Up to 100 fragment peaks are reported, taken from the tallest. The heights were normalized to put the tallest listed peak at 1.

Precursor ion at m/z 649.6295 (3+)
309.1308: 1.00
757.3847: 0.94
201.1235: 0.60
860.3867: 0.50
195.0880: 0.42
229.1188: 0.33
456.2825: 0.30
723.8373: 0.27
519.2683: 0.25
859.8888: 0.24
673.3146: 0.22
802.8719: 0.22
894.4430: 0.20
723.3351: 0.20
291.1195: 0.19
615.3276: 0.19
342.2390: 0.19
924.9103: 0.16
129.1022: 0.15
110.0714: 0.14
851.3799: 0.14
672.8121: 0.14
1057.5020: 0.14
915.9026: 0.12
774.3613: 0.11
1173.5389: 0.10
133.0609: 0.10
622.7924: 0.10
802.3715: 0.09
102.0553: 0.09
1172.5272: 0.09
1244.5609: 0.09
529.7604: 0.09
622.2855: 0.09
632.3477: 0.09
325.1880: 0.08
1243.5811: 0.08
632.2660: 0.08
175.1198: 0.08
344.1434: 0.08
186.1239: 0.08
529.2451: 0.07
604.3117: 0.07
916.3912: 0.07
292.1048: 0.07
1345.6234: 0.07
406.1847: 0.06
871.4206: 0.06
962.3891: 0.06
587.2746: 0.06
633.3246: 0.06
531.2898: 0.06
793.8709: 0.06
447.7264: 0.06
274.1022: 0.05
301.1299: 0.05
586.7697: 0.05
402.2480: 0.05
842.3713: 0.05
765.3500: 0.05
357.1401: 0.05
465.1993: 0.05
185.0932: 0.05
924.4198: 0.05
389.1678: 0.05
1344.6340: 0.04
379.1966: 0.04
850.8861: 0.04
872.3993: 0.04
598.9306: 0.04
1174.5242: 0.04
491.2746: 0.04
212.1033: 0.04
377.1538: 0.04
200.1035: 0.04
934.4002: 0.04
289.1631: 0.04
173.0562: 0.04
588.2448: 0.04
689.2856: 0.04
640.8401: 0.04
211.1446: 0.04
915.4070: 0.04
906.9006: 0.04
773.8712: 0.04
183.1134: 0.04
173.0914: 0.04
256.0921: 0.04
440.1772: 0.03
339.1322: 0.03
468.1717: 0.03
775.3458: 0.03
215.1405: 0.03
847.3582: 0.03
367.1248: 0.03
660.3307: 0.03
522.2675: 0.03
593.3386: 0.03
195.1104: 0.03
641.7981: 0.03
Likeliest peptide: VEDGTTTADYHPEEINR
Probability: 99%
Monoisotopic mass: 1945.8654 Da
Intensity explained: 47%
Bonds covered: 16 of 16
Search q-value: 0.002
Residues the ladder does not order: none
Identified fragments:
102.0553 → Imm-E
110.0714 → Imm-H
175.1198 → y1
201.1235 → a2
229.1188 → b2
256.0921 → int. DGT-H2O
274.1022 → int. DGT
289.1631 → y2
344.1434 → b3
379.1966 → y6(2+)
389.1678 → int. TTAD
402.2480 → y3
447.7264 → y7(2+)
531.2898 → y4
586.7697 → y9(2+)
587.2746 → y9(2+) isotope
622.2855 → y10(2+)
622.7924 → y10(2+) isotope
660.3307 → y5
672.8121 → y11(2+)
673.3146 → y11(2+) isotope
723.3351 → y12(2+)
723.8373 → y12(2+) isotope
757.3847 → y6
765.3500 → y13-NH3(2+)
773.8712 → y13(2+)
775.3458 → b8
793.8709 → y14-NH3(2+)
802.3715 → y14(2+)
850.8861 → y15-H2O(2+)
851.3799 → y15-NH3(2+)
859.8888 → y15(2+)
894.4430 → y7
915.4070 → y16-H2O(2+)
915.9026 → y16-NH3(2+)
924.4198 → y16(2+)
1057.5020 → y8
1172.5272 → y9
1173.5389 → y9 isotope
1243.5811 → y10
1344.6340 → y11

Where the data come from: Mid-exponential cells pelleted, sonicated, reduced (DTT), urea-denatured, acrylamide-alkylated, protein aggregation capture on magnetic beads, on-bead trypsin digestion, C8 cleanup; label-free nLC-MS/MS on Orbitrap Exploris 480. Conditions of this sample: organism: Desulfofundulus kuznetsovii; strain: TPOSR; material: cells; genotype: wild type; treatment: electron donor: lactate (control); dose: 20 mM; time: mid-exponential phase; setting: 55 °C. Digestion: trypsin. Note that the data were acquired on Orbitrap Exploris 480 with HCD fragmentation.